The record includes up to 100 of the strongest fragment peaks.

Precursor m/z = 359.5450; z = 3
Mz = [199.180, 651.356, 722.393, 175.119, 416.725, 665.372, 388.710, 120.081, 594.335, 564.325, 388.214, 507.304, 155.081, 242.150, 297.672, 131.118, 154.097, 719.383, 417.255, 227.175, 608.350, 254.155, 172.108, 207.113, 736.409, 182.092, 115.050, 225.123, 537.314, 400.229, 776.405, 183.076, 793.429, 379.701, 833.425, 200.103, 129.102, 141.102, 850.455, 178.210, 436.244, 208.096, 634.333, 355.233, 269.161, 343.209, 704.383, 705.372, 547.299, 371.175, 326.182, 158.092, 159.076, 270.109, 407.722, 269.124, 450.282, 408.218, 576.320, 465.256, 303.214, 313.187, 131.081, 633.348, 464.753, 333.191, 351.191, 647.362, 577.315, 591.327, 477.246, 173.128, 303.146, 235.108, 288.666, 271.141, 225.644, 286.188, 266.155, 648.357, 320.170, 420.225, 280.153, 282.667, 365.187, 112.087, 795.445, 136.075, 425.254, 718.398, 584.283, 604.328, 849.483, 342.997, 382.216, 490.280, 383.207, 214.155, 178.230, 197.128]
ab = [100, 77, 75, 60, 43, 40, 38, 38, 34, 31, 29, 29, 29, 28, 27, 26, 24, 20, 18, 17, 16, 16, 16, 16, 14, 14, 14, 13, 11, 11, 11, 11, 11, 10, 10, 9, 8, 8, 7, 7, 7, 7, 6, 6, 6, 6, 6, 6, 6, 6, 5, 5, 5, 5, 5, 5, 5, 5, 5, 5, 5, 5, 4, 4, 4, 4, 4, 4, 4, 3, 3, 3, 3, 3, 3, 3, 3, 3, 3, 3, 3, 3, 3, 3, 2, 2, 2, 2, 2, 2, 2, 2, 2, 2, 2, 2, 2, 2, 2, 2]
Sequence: LLQASFK[GG]R (confidence 0.99)
Molecular formula: C48H81N15O13
Explained intensity: 50%
Cleavages seen: 6 of 7
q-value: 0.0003
Protein: Microtubule-associated protein RP/EB family member 2 (MAPRE2, Q15555)
Species: Homo sapiens
Measured neutral mass: 1075.613 Da
Order not shown by the fragments: none
Explained peaks:
immonium R-NH3: 112.087
immonium F: 120.081
internal AS-CO: 131.081
y1-NH3: 158.092
internal AS: 159.076
internal QA-CO: 172.108
y1: 175.119
a2: 199.180
internal QA: 200.103
internal SF-CO: 207.113
internal LQ-CO: 214.155
b2: 227.175
internal SF: 235.108
internal LQ: 242.150
y3++: 282.667
internal LQA: 313.187
y4++: 326.182
b3: 355.233
y2-NH3: 400.229
y6-H2O++: 416.725
y2: 417.255
internal SFK[GG]: 477.246
y3-NH3: 547.299
y3: 564.325
y4-H2O: 633.348
y4-NH3: 634.333
y4: 651.356
y5-H2O: 704.383
y5-NH3: 705.372
y5: 722.393
y6-NH3: 833.425
y6: 850.455

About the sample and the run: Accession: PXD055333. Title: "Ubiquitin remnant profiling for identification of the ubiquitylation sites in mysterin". Sampled organism(s): Homo sapiens. The protein sample was treated with trypsin for digestion. Instrument: Orbitrap Fusion Lumos; fragmentation: HCD.